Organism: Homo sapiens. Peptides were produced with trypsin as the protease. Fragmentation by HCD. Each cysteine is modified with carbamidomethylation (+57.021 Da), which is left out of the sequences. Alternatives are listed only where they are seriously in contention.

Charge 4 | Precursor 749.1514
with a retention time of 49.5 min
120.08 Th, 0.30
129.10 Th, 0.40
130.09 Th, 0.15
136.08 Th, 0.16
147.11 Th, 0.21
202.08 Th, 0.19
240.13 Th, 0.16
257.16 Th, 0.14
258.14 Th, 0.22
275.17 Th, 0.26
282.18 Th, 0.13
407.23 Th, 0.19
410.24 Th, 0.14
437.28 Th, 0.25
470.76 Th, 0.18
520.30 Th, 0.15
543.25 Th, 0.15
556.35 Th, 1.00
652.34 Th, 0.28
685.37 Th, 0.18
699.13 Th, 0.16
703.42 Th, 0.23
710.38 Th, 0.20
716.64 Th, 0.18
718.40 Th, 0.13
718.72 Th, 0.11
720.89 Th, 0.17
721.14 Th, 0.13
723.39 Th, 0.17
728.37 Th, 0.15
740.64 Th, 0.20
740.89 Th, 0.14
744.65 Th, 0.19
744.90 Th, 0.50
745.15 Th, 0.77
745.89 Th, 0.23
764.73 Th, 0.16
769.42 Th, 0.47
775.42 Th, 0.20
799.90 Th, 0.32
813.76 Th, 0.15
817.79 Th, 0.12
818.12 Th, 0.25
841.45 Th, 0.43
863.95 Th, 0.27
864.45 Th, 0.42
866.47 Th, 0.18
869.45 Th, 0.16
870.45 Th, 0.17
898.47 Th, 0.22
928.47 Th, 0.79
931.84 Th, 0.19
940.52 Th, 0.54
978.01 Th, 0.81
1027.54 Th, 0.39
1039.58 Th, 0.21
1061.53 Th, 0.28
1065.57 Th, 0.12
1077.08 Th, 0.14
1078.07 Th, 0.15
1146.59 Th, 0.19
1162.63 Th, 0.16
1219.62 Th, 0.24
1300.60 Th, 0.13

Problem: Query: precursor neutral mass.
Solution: The calculation (m/z − 1.00728) × 4 returns 2992.576 Da.

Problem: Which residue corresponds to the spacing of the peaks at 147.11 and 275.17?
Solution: A residue mass of 128.06, that of glutamine (Q), matches the observed gap of 128.06.

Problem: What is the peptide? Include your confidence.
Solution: NSNNLKGIVVVEKTRMSEQYFPALQK (confidence 99%)

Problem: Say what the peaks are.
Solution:
- 556.35: y5
- 978.01: y16++
- 928.47: y15++
- 745.15: prec-NH3++++ isotope
- 940.52: b9
- 744.90: prec-NH3++++
- 841.45: b8
- 864.45: y14++ isotope
- 129.10: y1-H2O
- 1027.54: y17++
- 799.90: y13++
- 120.08: imm. F
- 652.34: y16+++
- 863.95: y14++
- 275.17: y2
- 818.12: y21+++ isotope
- 1219.62: b21++
- 703.42: y6
- 258.14: y2-NH3
- 1039.58: b10
- 147.11: y1
- 202.08: b2
- 744.65: prec-H2O++++
- 470.76: b9++
- 685.37: y17+++
- 866.47: y7
- 869.45: b23+++
- 136.08: imm. Y
- 543.25: b5
- 520.30: b10++
- 728.37: b7
- 130.09: y1-NH3
- 410.24: int PALQ
- 1077.08: y18++
- 257.16: y2-H2O
- 718.40: y18+++
- 282.18: int PAL
- 817.79: y21+++

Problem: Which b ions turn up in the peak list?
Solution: b2, b5, b7, b8, b9, b10, b21 and b23.

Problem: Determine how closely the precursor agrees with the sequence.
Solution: Theoretical m/z = 749.1524, thus error = -1.3 ppm.